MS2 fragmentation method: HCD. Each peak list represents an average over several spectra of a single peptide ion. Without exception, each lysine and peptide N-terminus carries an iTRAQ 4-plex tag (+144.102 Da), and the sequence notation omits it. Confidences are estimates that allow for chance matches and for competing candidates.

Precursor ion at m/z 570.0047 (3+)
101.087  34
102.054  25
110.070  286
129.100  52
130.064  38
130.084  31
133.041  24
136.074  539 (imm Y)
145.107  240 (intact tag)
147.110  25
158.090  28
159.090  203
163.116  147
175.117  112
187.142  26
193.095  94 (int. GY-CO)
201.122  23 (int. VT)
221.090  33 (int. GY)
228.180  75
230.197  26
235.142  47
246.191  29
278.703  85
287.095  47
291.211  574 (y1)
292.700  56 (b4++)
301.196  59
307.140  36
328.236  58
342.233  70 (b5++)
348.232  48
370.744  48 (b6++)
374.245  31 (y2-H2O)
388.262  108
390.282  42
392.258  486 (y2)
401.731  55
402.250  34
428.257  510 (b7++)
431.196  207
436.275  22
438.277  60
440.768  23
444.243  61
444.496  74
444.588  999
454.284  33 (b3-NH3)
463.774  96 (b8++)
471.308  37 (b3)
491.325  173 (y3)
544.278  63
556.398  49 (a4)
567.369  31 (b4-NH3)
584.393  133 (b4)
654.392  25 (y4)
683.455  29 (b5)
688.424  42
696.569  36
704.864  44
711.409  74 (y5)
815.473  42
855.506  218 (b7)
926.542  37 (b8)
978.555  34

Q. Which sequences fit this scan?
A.
1. RVALVGDAAGYVTK, 99%

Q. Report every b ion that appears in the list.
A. b3, b4, b5, b6, b7 and b8.

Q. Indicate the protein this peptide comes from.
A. Geranylgeranyl diphosphate reductase, chloroplastic (CHLP, Q9CA67), residues 327 to 340.

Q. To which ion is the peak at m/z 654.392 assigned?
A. Ion y4 is the peak at m/z 654.392: the last 4 residues (YVTK), charge 1+.

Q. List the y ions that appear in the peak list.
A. y1, y2, y3, y4 and y5.